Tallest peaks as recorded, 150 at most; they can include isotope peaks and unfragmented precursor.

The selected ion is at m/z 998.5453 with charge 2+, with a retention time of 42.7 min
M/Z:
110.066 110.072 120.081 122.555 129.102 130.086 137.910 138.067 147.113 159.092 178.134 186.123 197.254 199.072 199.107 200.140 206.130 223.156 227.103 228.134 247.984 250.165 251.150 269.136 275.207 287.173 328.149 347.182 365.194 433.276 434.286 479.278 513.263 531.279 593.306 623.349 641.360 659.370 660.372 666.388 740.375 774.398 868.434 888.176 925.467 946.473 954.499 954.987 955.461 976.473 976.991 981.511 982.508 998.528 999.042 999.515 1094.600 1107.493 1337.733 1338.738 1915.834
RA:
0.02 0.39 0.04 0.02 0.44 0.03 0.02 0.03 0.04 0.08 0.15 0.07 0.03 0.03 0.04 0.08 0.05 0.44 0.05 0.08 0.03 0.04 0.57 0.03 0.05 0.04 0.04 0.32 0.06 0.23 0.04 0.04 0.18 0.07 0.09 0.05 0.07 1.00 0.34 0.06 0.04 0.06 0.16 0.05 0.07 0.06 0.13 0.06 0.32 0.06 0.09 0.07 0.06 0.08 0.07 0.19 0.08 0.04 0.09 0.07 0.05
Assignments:
immonium H	110.072
immonium F	120.081
y1-H2O	129.102
y1-NH3	130.086
y1	147.113
int(GK)	186.123
int(PE-CO)	199.107
int(LN-CO)	200.140
a2	223.156
int(PE)	227.103
int(LN)	228.134
b2	251.150
y2	275.207
int(TGK)	287.173
int(PET)	328.149
b3-H2O	347.182
b3	365.194
y4	433.276
int(PETGK)	513.263
b5	593.306
y6-H2O	641.360
y6	659.370
y6 M+1	660.372
b6	740.375
y7	774.398
b7	868.434
b8	981.511
b8 M+1	982.508
b9	1094.600
b11	1337.733
b11 M+1	1338.738
Best hit: HLNLDFQLIKDPETGKK 0.99
Formula: C90H146N24O27; Mass error: -1.4 ppm; Residues whose order the peaks leave open: H1-L2, L4-D5, P12-E13, T14-G15

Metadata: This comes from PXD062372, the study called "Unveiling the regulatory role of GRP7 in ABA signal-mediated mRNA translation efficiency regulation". Sample source (organism): Arabidopsis thaliana. Recorded for this sample: material: seedlings, 3 days old; strain: Col-0; genotype: pACTIN2::FLAG-eL18y transgenic; extract: anti-FLAG immunoprecipitate; method: in-gel digest, nanoLC-MS/MS Q Exactive. Protease: trypsin. MS/MS fragmentation: HCD.